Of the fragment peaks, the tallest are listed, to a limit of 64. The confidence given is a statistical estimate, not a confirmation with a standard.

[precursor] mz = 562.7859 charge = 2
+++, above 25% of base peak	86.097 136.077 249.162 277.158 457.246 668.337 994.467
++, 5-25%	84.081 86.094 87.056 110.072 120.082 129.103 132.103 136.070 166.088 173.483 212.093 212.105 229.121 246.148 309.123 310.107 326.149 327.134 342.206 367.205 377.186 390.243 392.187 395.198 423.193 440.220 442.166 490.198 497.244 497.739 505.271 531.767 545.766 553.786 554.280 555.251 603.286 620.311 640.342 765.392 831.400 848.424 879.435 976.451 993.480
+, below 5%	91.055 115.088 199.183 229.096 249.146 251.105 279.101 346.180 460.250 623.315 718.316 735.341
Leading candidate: YLLDYPNNL
P(correct): 0.99
Formula: C53H77N11O16 | Share of listed intensity explained: 69% | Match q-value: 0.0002 | Source protein: Ankyrin repeat domain-containing protein 17 (ANKRD17, O75179) | Neutral mass: 1123.557 Da | Order taken from the database: Y1-L2
Annotated peaks: 86.097 is immonium L/I, 87.056 is immonium N, 132.103 is y1, 136.077 is immonium Y, 212.105 is internal PN, 229.096 is internal NN, 229.121 is y2-NH3, 246.148 is y2, 249.162 is a2, 251.105 is internal DY-CO, 277.158 is b2, 279.101 is internal DY, 326.149 is internal PNN, 342.206 is internal LLD, 390.243 is b3, 392.187 is internal LDY, 440.220 is y4-NH3, 457.246 is y4, 490.198 is internal DYPN, 505.271 is b4, 553.786 is precursor-H2O++, 554.280 is precursor-NH3++, 603.286 is y5-NH3, 620.311 is y5, 640.342 is a5, 668.337 is b5, 718.316 is y6-NH3, 735.341 is y6, 765.392 is b6, 831.400 is y7-NH3, 848.424 is y7, 879.435 is b7, 976.451 is b8-NH3, 993.480 is b8

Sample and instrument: The sample was prepared from Homo sapiens. Experimental condition: run type: fraction series; strain: SK-N-MC expressing HLA-A*02:01; material: cells; health: Ewing sarcoma; treatment: interferon gamma; dose: 100 IU/mL; time: 24 h; extract: HLA class I peptides (bb7.2 immunoprecipitation); fraction: 5. Protease digestion: not performed. Spectra were recorded on Orbitrap Fusion using HCD fragmentation.